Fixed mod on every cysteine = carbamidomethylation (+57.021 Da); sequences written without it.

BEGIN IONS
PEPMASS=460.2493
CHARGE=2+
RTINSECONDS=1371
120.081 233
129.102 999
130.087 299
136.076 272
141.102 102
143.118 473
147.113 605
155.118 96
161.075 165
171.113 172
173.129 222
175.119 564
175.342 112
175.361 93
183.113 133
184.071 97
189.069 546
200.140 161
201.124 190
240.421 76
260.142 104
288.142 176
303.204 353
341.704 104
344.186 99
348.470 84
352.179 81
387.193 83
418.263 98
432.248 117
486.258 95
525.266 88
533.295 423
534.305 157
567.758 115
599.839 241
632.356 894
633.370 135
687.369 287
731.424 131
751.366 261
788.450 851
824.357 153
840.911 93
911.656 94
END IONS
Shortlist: {"MGVVTEGVK": "99%"}
Chemical formula: C39H70N10O13S
Calculated monoisotopic mass: 918.4845 Da
Cleavages seen: 7 of 8
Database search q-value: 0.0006
Order not fixed by the main ion series: G7-V8
Marked peaks: 147.113: y(1), 303.204: y(3), 432.248: y(4), 533.295: y(5), 632.356: y(6), 731.424: y(7), 788.450: y(8), 189.069: b(2), 288.142: b(3), 129.102: y(1)-H2O, 130.087: y(1)-NH3, 161.075: a(2), 260.142: a(3), 173.129: internal VT-CO, 183.113: internal VT-H2O, 201.124: internal VT

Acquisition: Enzymatic digestion was performed using trypsin. The mass spectrometer used for acquisition was Q Exactive HF.